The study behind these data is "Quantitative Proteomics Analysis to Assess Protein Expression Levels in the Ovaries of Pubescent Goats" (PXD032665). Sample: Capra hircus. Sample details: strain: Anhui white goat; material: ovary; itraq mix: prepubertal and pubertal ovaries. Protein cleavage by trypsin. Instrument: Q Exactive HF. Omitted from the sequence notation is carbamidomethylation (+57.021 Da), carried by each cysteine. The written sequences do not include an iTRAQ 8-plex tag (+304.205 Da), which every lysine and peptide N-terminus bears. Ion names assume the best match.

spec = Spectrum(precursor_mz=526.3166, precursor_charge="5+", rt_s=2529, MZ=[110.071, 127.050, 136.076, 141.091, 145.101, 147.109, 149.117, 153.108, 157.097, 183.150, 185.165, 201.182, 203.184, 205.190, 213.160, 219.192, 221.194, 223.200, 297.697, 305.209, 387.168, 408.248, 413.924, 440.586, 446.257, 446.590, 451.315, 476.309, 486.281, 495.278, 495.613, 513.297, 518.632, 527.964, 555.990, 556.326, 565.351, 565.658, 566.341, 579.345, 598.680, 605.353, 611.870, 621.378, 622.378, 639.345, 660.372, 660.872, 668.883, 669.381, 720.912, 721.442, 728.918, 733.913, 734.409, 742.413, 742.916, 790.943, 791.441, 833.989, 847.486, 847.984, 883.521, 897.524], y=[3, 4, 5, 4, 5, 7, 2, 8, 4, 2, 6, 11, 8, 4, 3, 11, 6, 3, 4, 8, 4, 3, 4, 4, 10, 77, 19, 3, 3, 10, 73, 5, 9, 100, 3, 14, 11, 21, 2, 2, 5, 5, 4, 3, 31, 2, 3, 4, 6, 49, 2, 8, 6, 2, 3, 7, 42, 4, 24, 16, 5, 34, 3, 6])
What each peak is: 451.315 y1, 622.378 y3, 721.442 y4, 476.309 b3^2, 611.870 b5^2, 408.248 b5^3, 669.381 b6^2, 446.590 b6^3, 742.916 b7^2, 495.613 b7^3, 791.441 b8^2, 527.964 b8^3, 847.984 b9^2, 565.658 b9^3, 897.524 b10^2, 598.680 b10^3, 605.353 y3-NH3, 660.372 b6-H2O^2, 660.872 b6-NH3^2, 733.913 b7-H2O^2, 157.097 internal VG, 185.165 internal IV-CO, 213.160 internal IV, 305.209 tag ion, 734.409 b7-H2O^2+i
Proposed peptides:
  VKDRDDFPIVLVGNK | 99%
Mods: only the fixed ones; Calculated mass: 2626.5574 Da; Matched intensity: 71%; Bond coverage: 10 of 14; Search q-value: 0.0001; From protein: RAS related (RRAS, A0A8C2RT55); Species: Capra hircus; Stretches of unproven order: V1-D3, R4-D5, G13-N14